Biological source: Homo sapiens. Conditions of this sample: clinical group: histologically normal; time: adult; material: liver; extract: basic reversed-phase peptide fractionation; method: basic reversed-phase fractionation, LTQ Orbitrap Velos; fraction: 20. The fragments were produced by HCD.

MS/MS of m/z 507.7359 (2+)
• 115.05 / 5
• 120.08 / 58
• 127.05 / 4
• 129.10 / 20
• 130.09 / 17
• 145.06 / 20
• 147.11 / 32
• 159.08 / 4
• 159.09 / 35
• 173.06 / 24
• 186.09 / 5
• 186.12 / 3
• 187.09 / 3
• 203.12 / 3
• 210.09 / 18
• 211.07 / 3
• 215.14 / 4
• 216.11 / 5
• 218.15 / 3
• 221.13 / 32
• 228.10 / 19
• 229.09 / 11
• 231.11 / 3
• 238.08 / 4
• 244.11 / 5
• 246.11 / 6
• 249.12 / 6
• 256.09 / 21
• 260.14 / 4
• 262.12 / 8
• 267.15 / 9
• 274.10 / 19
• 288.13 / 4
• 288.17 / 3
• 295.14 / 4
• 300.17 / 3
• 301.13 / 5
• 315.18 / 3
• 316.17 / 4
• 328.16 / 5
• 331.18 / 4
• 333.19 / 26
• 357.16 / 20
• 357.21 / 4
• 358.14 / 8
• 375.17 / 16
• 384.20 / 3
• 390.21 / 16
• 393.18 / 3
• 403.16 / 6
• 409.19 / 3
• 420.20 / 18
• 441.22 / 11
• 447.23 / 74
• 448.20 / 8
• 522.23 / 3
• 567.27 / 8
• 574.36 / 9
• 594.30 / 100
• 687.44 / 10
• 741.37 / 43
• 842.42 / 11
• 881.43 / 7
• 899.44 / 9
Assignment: N[Deamidated]GTFFGGWK
How sure: 99%
Other contenders: none close
Molecular formula: C49H63N11O13
Error: -3.4 ppm
Bond coverage: 8 of 8
Protein: All-trans-retinol dehydrogenase [NAD(+)] ADH4 (ADH4, P08319)
Location: 321-329
Species: Homo sapiens
Precursor neutral mass: 1013.457 Da
Order not fixed by the main ion series: none
Peak identities: 147.11 -> y1 | 333.19 -> y2 | 390.21 -> y3 | 447.23 -> y4 | 594.30 -> y5 | 741.37 -> y6 | 842.42 -> y7 | 899.44 -> y8 | 173.06 -> b2 | 274.10 -> b3 | 129.10 -> y1-H2O | 130.09 -> y1-NH3 | 315.18 -> y2-H2O | 316.17 -> y2-NH3 | 881.43 -> y8-H2O | 441.22 -> y8-H2O^2+ | 256.09 -> b3-H2O | 403.16 -> b4-H2O | 145.06 -> a2 | 246.11 -> a3 | 115.05 -> int. GG | 159.08 -> int. GT | 216.11 -> int. GW-CO | 221.13 -> int. TF-CO | 231.11 -> int. TF-H2O | 244.11 -> int. GW | 249.12 -> int. TF | 262.12 -> int. FGG | 267.15 -> int. FF-CO | 295.14 -> int. FF | 301.13 -> int. GGW | 409.19 -> int. FFGG | 448.20 -> int. FGGW | 120.08 -> imm. F | 159.09 -> imm. W